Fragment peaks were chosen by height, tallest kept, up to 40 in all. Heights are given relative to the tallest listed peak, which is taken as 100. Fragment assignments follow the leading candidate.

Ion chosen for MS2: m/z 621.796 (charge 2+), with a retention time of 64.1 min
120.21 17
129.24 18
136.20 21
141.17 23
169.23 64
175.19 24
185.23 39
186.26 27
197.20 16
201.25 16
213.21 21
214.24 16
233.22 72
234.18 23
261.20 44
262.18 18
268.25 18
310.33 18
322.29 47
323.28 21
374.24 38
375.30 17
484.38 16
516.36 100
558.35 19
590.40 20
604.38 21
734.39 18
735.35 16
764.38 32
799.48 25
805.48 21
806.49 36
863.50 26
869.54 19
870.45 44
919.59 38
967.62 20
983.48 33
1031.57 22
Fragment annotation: 233.22 a2+ | 322.29 y2+ | 261.20 b2+ | 374.24 b3+ | 806.49 b7+ | 175.19 y1+ | 869.54 y7+
Hits:
1. M(ox)LLAM(ox)VDDFR [99%]
Mods: oxidation on M1 and oxidation on M5
Elemental formula: C53H87N13O17S2
Calculated mass: 1241.5784 Da
Share of listed intensity explained: 25%
Backbone bonds with an ion: 5 of 9
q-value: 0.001
Observed mass: 1241.577 Da

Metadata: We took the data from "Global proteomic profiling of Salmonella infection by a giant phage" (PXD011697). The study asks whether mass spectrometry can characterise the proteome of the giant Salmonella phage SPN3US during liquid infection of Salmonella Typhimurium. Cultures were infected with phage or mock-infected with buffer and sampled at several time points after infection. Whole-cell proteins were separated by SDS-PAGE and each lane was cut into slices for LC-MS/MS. Experimental condition: organism: Salmonella enterica serovar Typhimurium; material: cells; medium: M9CA medium with glucose. Cleavage enzyme: trypsin. Run on Orbitrap Fusion Lumos. Low-resolution MS/MS; allow 0.5 m/z on fragment masses.